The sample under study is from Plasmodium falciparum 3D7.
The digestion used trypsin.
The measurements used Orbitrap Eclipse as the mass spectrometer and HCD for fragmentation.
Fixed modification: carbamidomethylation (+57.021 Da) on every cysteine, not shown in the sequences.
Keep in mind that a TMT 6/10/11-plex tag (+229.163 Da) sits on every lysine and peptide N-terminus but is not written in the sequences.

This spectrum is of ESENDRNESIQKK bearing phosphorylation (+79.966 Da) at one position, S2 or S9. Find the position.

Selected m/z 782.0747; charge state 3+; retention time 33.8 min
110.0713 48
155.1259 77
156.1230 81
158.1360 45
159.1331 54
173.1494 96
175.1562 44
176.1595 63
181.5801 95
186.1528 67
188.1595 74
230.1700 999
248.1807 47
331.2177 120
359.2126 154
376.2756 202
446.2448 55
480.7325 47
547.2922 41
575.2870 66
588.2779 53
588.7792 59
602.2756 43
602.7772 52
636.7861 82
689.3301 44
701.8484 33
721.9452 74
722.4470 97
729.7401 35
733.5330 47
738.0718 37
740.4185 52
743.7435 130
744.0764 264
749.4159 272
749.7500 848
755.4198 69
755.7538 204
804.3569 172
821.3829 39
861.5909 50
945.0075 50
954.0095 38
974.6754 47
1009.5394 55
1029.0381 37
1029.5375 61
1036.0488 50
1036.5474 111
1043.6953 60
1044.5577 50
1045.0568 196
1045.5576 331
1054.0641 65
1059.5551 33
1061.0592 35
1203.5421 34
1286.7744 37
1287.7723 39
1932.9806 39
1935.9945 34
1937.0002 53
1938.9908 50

Compatible with b2 at 446.2448, b3 at 575.2870 and b5 at 804.3569: S9. Not compatible: S2. So it is S9: ESENDRNES[+79.9663]IQKK.

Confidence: 99%
Ion assignments:
230.1700	cleaved tag
331.2177	a1
359.2126	b1
376.2756	y1
446.2448	b2
480.7325	b6 2+
547.2922	a3
575.2870	b3
602.2756	b8 2+
602.7772	b8 2+ isotope
636.7861	b9-H3PO4 2+
689.3301	b4
721.9452	y8-H3PO4 2+
722.4470	y8-H3PO4 2+ isotope
733.5330	y2
749.4159	precursor-H3PO4 3+
804.3569	b5
861.5909	y3
974.6754	y4
1043.6953	y5-H3PO4
1203.5421	b8
1286.7744	y7-H3PO4
1287.7723	y7-H3PO4 isotope